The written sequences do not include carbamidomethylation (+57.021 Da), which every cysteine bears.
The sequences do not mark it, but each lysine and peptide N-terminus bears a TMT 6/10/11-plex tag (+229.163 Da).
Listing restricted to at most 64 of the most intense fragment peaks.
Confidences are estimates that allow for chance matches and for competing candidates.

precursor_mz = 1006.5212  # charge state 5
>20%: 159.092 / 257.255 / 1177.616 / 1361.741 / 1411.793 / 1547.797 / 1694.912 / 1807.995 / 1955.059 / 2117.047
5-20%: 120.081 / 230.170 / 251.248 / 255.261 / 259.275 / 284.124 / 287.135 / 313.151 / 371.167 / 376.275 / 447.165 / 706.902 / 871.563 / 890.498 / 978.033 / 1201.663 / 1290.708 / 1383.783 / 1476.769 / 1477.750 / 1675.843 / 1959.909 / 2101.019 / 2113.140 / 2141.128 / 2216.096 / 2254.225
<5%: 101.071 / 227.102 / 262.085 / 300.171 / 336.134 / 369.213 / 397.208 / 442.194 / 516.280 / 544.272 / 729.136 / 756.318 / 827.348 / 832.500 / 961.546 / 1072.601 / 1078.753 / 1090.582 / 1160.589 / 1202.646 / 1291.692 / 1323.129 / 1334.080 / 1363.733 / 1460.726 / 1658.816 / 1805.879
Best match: GNAGKGEEPLPEGLFWLLCTGQVPSQEQADAISEEWNKR
Reliability: almost certain
Chemical formula: C214[13C]12H350N55[15N]3O69S | Mass error: +0.0 ppm | Backbone bonds with an ion: 19 of 38 | From protein: Citrate synthase (MGAL_10B048303, A0A8B6C153) | Residues: 110-148 | Neutral mass: 5027.570 Da
Ion assignments:
- 101.071: immonium Q
- 120.081: immonium F
- 159.092: immonium W
- 227.102: internal EP
- 230.170: whole tag
- 262.085: internal CT
- 284.124: internal PEG
- 287.135: internal TGQ
- 300.171: internal WL
- 313.151: internal PSQ
- 397.208: internal LPEG
- 442.194: internal PSQE
- 447.165: internal CTGQ
- 832.500: y4
- 961.546: y5
- 978.033: b15^2
- 1072.601: b7
- 1090.582: y6
- 1160.589: y7-17
- 1177.616: y7
- 1201.663: b8
- 1290.708: y8
- 1323.129: y21-17^2
- 1361.741: y9
- 1411.793: b10
- 1476.769: y10
- 1547.797: y11
- 1658.816: y12-17
- 1675.843: y12
- 1694.912: b13
- 1807.995: b14
- 1955.059: b15
- 2113.140: a16
- 2117.047: y16
- 2141.128: b16
- 2216.096: y17
- 2254.225: b17

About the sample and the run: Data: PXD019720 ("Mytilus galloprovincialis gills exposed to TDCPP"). The specimen is from Mytilus galloprovincialis. Enzymatic digestion was performed using trypsin. MS used: LTQ Orbitrap Elite.